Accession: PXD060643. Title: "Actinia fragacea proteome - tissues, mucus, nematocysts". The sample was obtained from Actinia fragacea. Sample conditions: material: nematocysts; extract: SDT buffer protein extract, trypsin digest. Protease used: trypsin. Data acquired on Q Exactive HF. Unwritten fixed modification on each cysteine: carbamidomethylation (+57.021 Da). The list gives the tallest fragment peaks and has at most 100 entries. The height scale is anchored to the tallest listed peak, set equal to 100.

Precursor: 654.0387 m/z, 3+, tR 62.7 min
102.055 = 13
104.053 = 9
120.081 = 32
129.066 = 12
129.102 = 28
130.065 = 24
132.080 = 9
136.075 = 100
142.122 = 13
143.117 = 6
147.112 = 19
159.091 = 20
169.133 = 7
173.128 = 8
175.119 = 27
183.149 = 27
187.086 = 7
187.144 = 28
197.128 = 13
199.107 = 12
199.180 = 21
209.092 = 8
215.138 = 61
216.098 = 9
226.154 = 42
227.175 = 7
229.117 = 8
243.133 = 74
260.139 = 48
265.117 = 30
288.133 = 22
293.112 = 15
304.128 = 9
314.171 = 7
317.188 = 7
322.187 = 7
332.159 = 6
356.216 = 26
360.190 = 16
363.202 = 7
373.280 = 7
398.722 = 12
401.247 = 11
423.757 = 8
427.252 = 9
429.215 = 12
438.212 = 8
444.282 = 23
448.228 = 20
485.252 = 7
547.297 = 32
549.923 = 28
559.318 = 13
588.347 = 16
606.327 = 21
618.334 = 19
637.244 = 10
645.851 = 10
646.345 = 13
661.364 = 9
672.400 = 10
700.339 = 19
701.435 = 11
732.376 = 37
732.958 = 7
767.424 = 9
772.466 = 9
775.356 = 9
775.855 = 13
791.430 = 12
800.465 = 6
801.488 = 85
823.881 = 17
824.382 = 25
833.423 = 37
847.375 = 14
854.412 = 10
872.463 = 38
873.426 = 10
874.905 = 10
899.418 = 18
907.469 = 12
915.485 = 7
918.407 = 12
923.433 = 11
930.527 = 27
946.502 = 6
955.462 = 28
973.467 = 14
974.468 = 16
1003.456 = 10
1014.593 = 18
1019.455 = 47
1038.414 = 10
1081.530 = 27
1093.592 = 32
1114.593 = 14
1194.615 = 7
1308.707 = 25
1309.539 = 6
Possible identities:
1. LELAPKPPPALTNAVSWR | high, 99%
PTMs: none
Monoisotopic mass: 1959.0942 Da
Precursor error: +0.0 ppm
Share of listed intensity explained: 29%
Cleavages seen: 13 of 17
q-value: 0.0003
Protein match: AP-1 complex subunit mu-1-like (LOC116303896, A0A6P8IR05)
Location: 143-160
Neutral mass: 1959.094 Da
Peak annotations: 175.119 y1 | 448.228 y3 | 547.297 y4 | 618.334 y5 | 732.376 y6 | 833.423 y7 | 946.502 y8 | 1114.593 y10 | 606.327 y11²⁺ | 1308.707 y12 | 767.424 y14²⁺ | 243.133 b2 | 356.216 b3 | 427.252 b4 | 423.757 b8²⁺ | 1014.593 b10 | 1194.615 y11-NH3 | 645.851 y12-H2O²⁺ | 646.345 y12-NH3²⁺ | 215.138 a2 | 314.171 internal ELA | 363.202 internal PPPA | 588.347 internal PKPPPA | 102.055 Imm-E | 159.091 Imm-W